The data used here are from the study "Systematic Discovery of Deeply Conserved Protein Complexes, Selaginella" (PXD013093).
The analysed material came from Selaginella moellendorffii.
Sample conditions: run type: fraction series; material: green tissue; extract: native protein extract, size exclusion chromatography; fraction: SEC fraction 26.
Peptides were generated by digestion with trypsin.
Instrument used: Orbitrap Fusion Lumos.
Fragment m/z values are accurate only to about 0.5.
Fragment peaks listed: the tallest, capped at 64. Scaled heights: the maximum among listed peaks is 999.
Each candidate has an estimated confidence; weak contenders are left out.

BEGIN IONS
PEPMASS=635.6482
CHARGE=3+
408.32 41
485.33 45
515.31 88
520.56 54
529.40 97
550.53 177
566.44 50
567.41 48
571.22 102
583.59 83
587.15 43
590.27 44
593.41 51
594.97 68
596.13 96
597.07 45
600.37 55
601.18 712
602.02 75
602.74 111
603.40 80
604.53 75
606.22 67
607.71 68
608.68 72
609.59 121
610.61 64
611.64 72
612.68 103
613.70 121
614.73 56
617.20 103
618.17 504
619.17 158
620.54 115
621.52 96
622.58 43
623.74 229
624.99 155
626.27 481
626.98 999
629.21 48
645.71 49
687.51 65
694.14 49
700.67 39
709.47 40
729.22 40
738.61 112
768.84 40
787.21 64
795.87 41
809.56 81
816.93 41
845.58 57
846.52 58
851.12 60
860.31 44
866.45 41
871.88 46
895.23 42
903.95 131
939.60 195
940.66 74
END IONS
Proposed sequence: VSEYHIHAPSEHTVNGK
Est. probability: 60%
Could also be: something unlisted, 40%
Marked peaks: y16+++ 602.74, b11++ 626.27, b6 729.22, b7 866.45